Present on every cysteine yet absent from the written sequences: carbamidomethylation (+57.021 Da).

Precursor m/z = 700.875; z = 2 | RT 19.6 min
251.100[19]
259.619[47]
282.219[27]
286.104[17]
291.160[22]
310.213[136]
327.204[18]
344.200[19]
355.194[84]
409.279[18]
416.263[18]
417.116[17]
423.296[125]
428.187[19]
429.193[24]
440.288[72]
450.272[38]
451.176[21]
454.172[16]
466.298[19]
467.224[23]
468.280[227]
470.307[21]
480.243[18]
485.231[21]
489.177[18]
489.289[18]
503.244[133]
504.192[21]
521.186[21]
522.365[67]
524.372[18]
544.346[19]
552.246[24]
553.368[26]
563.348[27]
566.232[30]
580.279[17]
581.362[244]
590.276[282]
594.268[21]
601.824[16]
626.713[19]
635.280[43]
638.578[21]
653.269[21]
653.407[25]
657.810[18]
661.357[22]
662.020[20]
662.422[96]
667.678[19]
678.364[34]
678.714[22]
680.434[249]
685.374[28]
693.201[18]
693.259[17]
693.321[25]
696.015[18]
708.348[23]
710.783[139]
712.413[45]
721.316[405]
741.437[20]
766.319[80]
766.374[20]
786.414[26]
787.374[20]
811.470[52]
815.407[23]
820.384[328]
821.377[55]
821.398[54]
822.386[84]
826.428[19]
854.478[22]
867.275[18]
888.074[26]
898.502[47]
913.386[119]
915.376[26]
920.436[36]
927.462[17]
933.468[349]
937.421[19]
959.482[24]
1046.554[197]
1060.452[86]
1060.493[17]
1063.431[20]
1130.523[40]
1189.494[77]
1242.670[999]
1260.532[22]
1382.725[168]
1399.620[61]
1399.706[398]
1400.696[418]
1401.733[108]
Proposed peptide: GTPVLLVMSPDGSK, probability 99%
Formula: C61H105N15O20S; Monoisotopic mass: 1399.7381 Da; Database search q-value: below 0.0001; Protein: Uncharacterized protein (Amuc_1034, B2UQX5); Measured neutral mass: 1399.735 Da
Peak annotations: 310.213: int(PVL) | 327.204: a4+ | 344.200: int(LVM) | 355.194: b4+ | 423.296: int(PVLL) | 440.288: a5+ | 450.272: b5-H2O+ | 468.280: b5+ | 485.231: y5-H2O+ | 503.244: y5+ | 522.365: int(PVLLV) | 553.368: a6+ | 563.348: b6-H2O+ | 581.362: b6+ | 590.276: y6+ | 653.407: int(PVLLVM) | 662.422: b7-H2O+ | 680.434: b7+ | 721.316: y7+ | 811.470: b8+ | 820.384: y8+ | 898.502: b9+ | 933.468: y9+ | 1046.554: y10+ | 1242.670: y12+

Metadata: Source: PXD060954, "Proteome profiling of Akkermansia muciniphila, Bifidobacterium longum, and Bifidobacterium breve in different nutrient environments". Biological source: Akkermansia muciniphila ATCC BAA-835. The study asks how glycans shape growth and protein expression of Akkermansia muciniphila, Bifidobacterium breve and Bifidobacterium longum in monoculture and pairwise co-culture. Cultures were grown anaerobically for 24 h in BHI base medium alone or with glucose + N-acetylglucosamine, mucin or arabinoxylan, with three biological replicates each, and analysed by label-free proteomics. Sample details: strain: ATCC BAA-835; treatment: monoculture; medium: BHI base medium; material: cell pellet; time: 24 h. The protein sample was treated with trypsin for digestion. Which instrument? timsTOF Pro.